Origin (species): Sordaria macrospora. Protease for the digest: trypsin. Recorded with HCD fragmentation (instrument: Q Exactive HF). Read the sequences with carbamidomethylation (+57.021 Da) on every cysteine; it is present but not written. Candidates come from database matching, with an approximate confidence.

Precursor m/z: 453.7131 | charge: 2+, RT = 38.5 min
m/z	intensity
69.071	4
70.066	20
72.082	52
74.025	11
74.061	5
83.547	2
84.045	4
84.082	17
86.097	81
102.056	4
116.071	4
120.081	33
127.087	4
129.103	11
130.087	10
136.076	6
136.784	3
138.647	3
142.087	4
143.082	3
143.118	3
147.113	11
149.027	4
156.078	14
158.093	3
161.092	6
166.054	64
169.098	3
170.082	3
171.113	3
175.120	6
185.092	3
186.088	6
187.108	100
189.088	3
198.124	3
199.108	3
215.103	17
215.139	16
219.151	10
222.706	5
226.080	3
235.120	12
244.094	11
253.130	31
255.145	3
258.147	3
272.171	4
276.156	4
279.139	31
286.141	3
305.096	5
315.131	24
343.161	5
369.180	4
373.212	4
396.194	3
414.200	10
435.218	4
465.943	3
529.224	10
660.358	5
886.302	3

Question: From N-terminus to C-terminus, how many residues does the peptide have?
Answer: A total of 8 residues.

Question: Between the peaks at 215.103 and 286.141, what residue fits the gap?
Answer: The two peaks differ by 71.038; this matches alanine (A), residue mass 71.037.

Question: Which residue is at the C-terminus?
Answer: Methionine (M)

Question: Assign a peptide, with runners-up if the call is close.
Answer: DVANEVIM[Oxidation]
Posterior probability: 0.90

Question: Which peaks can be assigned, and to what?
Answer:
| m/z | ion |
|---|---|
| 72.082 | immonium V |
| 84.045 | immonium E-H2O |
| 86.097 | immonium L/I |
| 102.056 | immonium E |
| 143.118 | int. VA-CO |
| 158.093 | int. AN-CO |
| 166.054 | y1 |
| 171.113 | int. VA |
| 186.088 | int. AN |
| 187.108 | a2 |
| 215.103 | b2 |
| 215.139 | y2-CH4SO |
| 244.094 | int. NE |
| 258.147 | a3 |
| 279.139 | y2 |
| 286.141 | b3 |
| 315.131 | int. ANE |
| 343.161 | int. NEV |
| 414.200 | int. VANE |
| 529.224 | b5 |

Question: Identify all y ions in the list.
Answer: y1 and y2.

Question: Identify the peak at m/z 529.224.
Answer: Assignment for m/z 529.224: b5, i.e. the first 5 residues (DVANE), charge 1+.